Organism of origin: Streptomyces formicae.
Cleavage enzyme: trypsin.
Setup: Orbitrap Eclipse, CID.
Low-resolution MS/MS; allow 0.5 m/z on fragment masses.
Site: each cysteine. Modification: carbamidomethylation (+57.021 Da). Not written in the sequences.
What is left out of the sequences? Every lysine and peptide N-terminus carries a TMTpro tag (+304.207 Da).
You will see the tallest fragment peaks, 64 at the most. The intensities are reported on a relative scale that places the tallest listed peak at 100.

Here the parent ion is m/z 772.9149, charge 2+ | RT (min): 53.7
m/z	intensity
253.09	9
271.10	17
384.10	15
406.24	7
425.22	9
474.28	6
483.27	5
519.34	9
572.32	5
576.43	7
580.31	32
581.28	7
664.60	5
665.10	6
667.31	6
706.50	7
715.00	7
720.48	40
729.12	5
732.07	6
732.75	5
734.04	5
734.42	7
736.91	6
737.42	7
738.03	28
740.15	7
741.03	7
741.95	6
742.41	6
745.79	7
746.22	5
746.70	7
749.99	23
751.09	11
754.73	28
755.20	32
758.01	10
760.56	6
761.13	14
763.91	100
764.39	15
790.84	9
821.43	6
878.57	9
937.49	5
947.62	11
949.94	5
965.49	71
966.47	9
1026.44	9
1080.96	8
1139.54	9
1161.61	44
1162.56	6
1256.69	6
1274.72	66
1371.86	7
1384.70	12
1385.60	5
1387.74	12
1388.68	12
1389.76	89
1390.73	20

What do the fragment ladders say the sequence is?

A neutral mass of 1543.815 Da follows from the precursor at m/z 772.9149 with charge 2+.

y ladder, starting at 19.018 for water plus a proton, read from the C-terminus:
y2 271.10: +252.08 = a gap, perhaps D + H
y3 384.10: +113.00 = L/I
y4 483.27: +99.17 = V
y5 580.31: +97.04 = P
y6 667.31: +87.00 = S
y 1026.44: +359.13 = an unread stretch
y 1139.54: +113.10 = L/I
MH+ - last y ion: 405.28 = T with the terminal +304.21

We read the b series from the N-terminus, starting from a proton (1.007):
b1 406.24: +405.23 = T with the terminal +304.21
b2 519.34: +113.10 = L/I
b3 576.43: +57.09 = G
b5 734.42: +157.99 = a gap, perhaps A + S, or G + T
b6 821.43: +87.01 = S
b7 878.57: +57.14 = G
b8 965.49: +86.92 = S
b10 1161.61: +196.12 = a gap, perhaps P + V
b11 1274.72: +113.11 = L/I
b12 1389.76: +115.04 = D
Last b ion to whole peptide (MH+, less water): 137.05 = H

The steps fix TLG<gap 157.99>SGSPVLDH, where a mass stands for residues that they leave open. I and L are not distinguished.

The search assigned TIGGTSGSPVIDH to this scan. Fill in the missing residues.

GT accounts for the 157.99 gap (calc. 158.069).
Peptide mass: 1543.817 Da (calculated).

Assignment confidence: 0.99
Peak annotations:
precursor-H2O++	763.91
b12	1389.76
b8	965.49
b11	1274.72
b10	1161.61
y5	580.31
b12 M+1	1390.73
y2	271.10
y3	384.10
b8-H2O	947.62
y12	1139.54
b7	878.57
y11	1026.44
b2	519.34
y2-H2O	253.09
b8 M+1	966.47
b1	406.24
b12-H2O	1371.86
b5	734.42
a5	706.50
y5 M+1	581.28
b3	576.43
b6	821.43
b10 M+1	1162.56
y6	667.31
b11-H2O	1256.69
a8	937.49
y4	483.27